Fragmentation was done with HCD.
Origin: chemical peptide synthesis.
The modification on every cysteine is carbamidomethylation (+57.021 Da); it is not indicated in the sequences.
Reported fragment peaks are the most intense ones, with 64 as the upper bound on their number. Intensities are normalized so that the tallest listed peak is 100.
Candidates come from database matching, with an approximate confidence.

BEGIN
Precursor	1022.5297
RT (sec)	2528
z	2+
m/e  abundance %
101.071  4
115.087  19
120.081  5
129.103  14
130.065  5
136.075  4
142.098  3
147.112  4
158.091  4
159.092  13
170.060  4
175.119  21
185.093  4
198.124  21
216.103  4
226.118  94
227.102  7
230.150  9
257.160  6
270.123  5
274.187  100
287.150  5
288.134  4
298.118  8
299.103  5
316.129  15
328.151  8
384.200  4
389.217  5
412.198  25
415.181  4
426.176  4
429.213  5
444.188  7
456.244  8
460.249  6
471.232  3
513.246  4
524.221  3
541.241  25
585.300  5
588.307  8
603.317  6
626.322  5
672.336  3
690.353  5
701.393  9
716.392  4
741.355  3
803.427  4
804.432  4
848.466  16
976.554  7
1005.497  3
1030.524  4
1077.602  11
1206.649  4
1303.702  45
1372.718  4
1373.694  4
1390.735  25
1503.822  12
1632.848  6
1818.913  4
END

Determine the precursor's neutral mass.
Computed: 2043.045 Da. Method: (m/z − 1.00728) × 2.

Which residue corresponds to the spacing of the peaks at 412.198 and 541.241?
The spacing comes out at 129.043. That corresponds to glutamate (E), residue mass 129.043.

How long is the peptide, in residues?
Number of residues: 17.

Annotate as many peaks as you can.
y1 (175.119) | y2 (274.187) | y3 (389.217) | y4 (460.249) | y5 (588.307) | y6 (701.393) | y7 (848.466) | y8 (976.554) | y9 (1077.602) | y10 (1206.649) | y11 (1303.702) | y12 (1390.735) | y13 (1503.822) | y14 (1632.848) | y15 (1818.913) | b2 (226.118) | b3 (412.198) | b4 (541.241) | b6 (741.355) | b11++ (672.336) | y1-NH3 (158.091) | y2-NH3 (257.160) | y12-H2O (1372.718) | y12-NH3 (1373.694) | b4-NH3 (524.221) | a2 (198.124) | a3 (384.200) | a4 (513.246) | internal SP (185.093) | internal PE (227.102) | internal TK (230.150) | internal WE-CO (288.134) | internal WE-H2O (298.118) | internal WE (316.129) | internal PET (328.151) | internal SPET (415.181) | internal QWE-H2O (426.176) | internal WEL (429.213) | internal QWE (444.188) | internal PETK (456.244) | internal PETKF (603.317) | internal PETKFI (716.392) | immonium Q (101.071) | immonium F (120.081) | immonium W (159.092)

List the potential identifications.
PQWELSPETKFIQADVR (prob. 99%)

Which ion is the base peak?
mz=274.187; ion=y2; description=the last 2 residues (VR), charge 1+

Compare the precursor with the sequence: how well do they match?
+1.1 ppm, based on a calculated m/z of 1022.5285.

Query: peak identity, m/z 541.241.
The ion b4 accounts for m/z 541.241: the first 4 residues (PQWE), charge 1+.